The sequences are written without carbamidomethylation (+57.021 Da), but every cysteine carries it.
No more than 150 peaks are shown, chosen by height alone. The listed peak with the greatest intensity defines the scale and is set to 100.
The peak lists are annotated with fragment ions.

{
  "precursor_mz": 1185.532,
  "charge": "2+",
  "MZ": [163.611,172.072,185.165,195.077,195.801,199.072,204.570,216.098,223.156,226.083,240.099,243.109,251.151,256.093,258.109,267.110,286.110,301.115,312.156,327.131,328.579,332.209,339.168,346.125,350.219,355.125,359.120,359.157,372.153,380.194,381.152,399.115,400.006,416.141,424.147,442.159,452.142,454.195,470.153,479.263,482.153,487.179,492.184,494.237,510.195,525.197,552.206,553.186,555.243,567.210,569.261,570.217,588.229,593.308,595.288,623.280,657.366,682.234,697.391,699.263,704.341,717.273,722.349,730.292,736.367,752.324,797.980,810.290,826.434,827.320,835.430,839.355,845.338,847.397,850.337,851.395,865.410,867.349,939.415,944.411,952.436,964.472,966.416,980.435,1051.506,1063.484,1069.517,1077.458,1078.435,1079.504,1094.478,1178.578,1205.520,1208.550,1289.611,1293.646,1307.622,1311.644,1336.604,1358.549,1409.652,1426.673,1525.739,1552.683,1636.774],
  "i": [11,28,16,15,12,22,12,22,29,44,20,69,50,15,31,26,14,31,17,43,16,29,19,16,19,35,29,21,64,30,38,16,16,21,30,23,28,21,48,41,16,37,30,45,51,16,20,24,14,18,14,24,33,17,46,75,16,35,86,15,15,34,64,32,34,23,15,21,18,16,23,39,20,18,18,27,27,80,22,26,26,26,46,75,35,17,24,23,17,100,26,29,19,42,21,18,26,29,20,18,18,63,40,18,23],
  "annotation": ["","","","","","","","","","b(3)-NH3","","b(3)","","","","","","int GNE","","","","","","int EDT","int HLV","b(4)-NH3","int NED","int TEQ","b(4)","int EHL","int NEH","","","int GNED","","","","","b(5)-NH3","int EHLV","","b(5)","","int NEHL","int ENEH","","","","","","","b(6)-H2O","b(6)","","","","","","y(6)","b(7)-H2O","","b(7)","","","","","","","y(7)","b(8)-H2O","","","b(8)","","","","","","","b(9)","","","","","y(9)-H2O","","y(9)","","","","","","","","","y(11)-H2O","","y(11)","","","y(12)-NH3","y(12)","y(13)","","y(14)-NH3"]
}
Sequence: AGNEDTEQVDEIENEHLVESL
P(correct): 99%
Mods: none
Organism: Caenorhabditis elegans
Precursor neutral mass: 2369.049 Da

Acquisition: The biological material was derived from Caenorhabditis elegans. Proteolysis: chymotrypsin.